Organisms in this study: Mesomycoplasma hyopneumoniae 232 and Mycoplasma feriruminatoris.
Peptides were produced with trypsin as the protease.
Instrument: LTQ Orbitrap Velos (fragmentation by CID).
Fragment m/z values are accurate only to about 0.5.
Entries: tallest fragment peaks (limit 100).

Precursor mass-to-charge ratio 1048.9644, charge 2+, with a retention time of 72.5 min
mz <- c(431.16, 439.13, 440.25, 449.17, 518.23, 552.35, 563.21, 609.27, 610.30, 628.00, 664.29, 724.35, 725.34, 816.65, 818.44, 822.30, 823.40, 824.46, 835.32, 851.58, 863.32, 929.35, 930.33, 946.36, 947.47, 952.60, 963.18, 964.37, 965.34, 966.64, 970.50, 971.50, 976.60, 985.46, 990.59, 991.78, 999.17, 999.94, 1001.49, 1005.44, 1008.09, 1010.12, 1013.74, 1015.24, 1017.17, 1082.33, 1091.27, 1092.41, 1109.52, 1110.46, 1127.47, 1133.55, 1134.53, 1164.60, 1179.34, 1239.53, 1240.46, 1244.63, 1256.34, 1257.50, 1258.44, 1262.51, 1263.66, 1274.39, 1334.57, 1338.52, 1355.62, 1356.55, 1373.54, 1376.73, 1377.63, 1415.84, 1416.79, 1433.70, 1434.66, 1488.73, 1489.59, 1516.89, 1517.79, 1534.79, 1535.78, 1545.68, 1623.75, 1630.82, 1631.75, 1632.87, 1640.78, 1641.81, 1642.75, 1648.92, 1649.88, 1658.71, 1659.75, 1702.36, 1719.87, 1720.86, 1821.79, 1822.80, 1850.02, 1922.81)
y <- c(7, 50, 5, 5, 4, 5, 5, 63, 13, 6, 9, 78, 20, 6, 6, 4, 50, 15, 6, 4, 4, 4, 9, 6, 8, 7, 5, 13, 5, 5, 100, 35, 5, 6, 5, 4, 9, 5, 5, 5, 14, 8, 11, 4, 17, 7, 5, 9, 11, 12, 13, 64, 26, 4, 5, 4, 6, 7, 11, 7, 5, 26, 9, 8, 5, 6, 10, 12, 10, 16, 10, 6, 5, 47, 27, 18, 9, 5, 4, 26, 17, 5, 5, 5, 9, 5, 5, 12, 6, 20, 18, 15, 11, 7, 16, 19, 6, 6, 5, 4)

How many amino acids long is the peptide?
The peptide is 18 residues long.

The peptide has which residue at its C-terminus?
R, that is, arginine.

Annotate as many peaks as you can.
431.16: b4-H2O
439.13: y3
440.25: y3 13C
449.17: b4
552.35: y4
563.21: b5
609.27: y5
610.30: y5 13C
664.29: b6
724.35: y6
725.34: y6 13C
818.44: b8-NH3
823.40: y7
824.46: y7 13C
835.32: b8
946.36: b9-H2O
947.47: b9-NH3
952.60: y8-H2O
964.37: b9
965.34: b9 13C
970.50: y8
971.50: y8 13C
1109.52: b10-H2O
1110.46: b10-NH3
1127.47: b10
1133.55: y9
1134.53: y9 13C
1244.63: y10-H2O
1262.51: y10
1263.66: y10 13C
1274.39: b11
1355.62: b12-H2O
1356.55: b12-NH3
1373.54: b12
1376.73: y11
1377.63: y11 13C
1433.70: y12
1434.66: y12 13C
1488.73: b13
1489.59: b13 13C
1534.79: y13
1535.78: y13 13C
1545.68: b14
1631.75: y14-NH3
1632.87: y14-NH3 13C
1640.78: b15-H2O
1641.81: b15-NH3
1642.75: b15-NH3 13C
1648.92: y14
1649.88: y14 13C
1658.71: b15
1659.75: b15 13C
1719.87: y15
1720.86: y15 13C
1821.79: b16
1822.80: b16 13C
1922.81: b17

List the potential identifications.
M[Oxidation]TEANTGNEYFVDGIYTR
Assignment confidence: 0.99